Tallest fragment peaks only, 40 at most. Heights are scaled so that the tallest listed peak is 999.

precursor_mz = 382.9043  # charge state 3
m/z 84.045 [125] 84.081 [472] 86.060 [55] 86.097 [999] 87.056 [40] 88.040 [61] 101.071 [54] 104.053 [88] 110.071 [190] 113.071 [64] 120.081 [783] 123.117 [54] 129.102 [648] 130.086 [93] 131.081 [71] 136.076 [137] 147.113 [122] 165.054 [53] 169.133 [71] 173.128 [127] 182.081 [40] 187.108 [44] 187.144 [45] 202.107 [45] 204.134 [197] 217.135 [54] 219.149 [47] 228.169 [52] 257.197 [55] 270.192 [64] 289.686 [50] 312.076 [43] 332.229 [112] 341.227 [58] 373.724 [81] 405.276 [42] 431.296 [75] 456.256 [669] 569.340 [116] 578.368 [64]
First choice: RIADIFVKKG (confidence 99%)
Mods: none; Monoisotopic mass: 1145.6921 Da; Precursor mass error: -0.9 ppm; Explained intensity: 62%; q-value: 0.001; Source protein: FYVE, RhoGEF and PH domain-containing protein 6 (FGD6, Q6ZV73); Protein positions: 951-960; Organism: Homo sapiens; Measured neutral mass: 1145.691 Da; Order not fixed by the main ion series: R1-I2, K9-G10
Interpreted peaks: 204.134: y2 +KG, 332.229: y3 +K, 431.296: y4 +V, 578.368: y5 +F, 289.686: y5++, 270.192: b2 +RI, 341.227: b3 +A, 456.256: b4 +D, 569.340: b5 +I, 187.108: y2-NH3, 228.169: internal VK, 257.197: internal KK, 84.081: imm(K-NH3), 86.097: imm(L/I), 88.040: imm(D), 120.081: imm(F)

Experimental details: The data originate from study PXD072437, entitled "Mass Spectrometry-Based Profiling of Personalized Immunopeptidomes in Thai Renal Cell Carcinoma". The sample material stems from Homo sapiens. The sample: material: kidney tumour tissue; clinical group: renal cell carcinoma; extract: HLA class I immunopeptides (W6/32 immunoprecipitation); fraction: 2. No protease was used to prepare these peptides. Note that the instrument was Q Exactive HF.